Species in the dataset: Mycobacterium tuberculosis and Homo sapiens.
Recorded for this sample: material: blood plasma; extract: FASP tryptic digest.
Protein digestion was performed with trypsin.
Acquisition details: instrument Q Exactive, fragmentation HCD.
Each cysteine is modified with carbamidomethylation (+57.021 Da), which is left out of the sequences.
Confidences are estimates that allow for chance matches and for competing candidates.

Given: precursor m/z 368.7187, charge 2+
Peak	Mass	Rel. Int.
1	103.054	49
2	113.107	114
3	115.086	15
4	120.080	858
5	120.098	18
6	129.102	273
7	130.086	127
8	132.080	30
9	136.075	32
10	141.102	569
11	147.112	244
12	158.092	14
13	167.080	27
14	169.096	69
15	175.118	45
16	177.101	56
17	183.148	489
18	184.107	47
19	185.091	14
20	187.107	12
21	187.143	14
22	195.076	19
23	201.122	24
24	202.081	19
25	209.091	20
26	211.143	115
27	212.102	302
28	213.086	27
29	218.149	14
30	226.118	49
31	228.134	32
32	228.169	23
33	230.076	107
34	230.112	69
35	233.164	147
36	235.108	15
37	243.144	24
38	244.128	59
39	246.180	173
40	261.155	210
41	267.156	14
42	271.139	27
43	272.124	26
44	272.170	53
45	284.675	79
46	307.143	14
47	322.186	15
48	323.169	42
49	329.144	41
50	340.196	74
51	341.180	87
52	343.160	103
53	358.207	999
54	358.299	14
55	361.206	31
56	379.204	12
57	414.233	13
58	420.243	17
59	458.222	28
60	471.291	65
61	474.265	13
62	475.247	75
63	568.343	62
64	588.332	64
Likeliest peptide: APPKINP
Confidence: 0.20
Also possible: APPIKNP (0.05); PALPNPK (0.05)
Measured neutral mass: 735.423 Da
Peak identities (first sequence): {"a2": 141.102, "b2": 169.096, "y2-H2O": 212.102, "y2-NH3": 213.086, "y2": 230.112, "y5++": 284.675, "y4": 471.291, "y5": 568.343}